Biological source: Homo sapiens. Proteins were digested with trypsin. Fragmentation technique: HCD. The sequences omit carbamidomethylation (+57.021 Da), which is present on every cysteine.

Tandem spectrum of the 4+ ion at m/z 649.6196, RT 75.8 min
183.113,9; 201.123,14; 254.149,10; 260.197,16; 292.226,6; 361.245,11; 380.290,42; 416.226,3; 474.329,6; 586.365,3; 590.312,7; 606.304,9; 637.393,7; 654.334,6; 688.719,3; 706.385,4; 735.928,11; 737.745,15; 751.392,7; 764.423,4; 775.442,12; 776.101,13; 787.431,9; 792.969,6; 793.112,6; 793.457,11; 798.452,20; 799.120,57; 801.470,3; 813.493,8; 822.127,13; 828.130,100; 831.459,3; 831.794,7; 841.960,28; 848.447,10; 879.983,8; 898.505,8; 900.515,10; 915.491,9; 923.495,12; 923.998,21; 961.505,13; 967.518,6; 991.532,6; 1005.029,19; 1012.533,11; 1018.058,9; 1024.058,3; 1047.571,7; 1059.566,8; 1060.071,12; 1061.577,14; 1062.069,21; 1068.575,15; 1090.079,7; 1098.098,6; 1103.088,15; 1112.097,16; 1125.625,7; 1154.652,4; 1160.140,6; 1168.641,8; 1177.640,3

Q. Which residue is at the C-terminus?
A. Lysine [K].

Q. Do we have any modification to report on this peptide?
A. No, none to report.

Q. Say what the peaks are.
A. 183.113 is b2-H2O, 201.123 is b2, 254.149 is b3-H2O, 260.197 is y2, 361.245 is y3, 474.329 is y4, 637.393 is y5, 688.719 is y17+++, 735.928 is b13++, 737.745 is y18+++, 775.442 is y19+++, 799.120 is y20+++, 828.130 is y21+++, 898.505 is b16++, 915.491 is y7, 967.518 is y16-NH3++, 1012.533 is y8, 1024.058 is y17-NH3++, 1061.577 is b18++, 1062.069 is b18++ isotope, 1125.625 is y9, 1160.140 is b20-NH3++, 1168.641 is b20++

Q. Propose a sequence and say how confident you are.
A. LSAIFLRLPSRSELPDYYLTIK, confident, 99%

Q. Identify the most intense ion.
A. The peak at m/z 828.130 is y21+++: the last 21 residues (SAIFLRLPSRSELPDYYLTIK), charge 3+.